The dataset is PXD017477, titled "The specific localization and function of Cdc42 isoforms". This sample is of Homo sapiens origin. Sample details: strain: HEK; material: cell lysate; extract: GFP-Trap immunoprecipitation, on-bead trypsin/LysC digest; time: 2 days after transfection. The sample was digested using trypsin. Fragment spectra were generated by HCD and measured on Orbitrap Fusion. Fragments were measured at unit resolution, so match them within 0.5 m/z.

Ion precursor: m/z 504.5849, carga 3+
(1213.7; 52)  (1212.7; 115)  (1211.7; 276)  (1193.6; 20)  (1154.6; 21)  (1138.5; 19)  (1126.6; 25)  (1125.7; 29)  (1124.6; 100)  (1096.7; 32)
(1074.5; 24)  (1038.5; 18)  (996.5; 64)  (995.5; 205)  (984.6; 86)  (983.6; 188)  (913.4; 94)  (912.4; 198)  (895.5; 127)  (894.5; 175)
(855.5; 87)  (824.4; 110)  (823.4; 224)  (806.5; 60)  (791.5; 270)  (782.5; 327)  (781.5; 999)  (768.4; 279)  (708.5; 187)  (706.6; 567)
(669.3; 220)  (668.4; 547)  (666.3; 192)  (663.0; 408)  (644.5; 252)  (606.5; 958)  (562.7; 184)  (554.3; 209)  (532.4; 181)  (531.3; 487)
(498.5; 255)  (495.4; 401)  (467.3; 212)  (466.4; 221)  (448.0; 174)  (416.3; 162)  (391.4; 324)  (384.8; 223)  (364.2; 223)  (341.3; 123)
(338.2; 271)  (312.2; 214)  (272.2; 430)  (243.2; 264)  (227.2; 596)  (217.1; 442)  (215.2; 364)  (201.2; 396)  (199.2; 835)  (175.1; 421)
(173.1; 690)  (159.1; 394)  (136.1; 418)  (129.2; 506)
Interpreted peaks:
175.1: y1
338.2: y2
708.5: y5
823.4: y6
995.5: y8
1124.6: y9
562.7: y9++
1211.7: y10
606.5: y10++
663.0: y11++
706.6: y12++
466.4: b9++
806.5: y6-NH3
1193.6: y10-H2O
159.1: a2
272.2: a3
136.1: immonium Y
824.4: y6 isotope
996.5: y8 isotope
1125.7: y9 isotope
1212.7: y10 isotope
Putative peptide: VSISEGDDKIEYR isolated at M+1
Reliability: fairly high
Other candidates: [-17.0265]-QLYQTLTDYDIR, very low
Molecular formula: C64H103N17O25
Calculated mass: 1509.7311 Da
Cleavages seen: 10 of 12
Precursor neutral mass: 1510.733 Da (M+1 peak)
Stretches of unproven order: G6-D7, I10-E11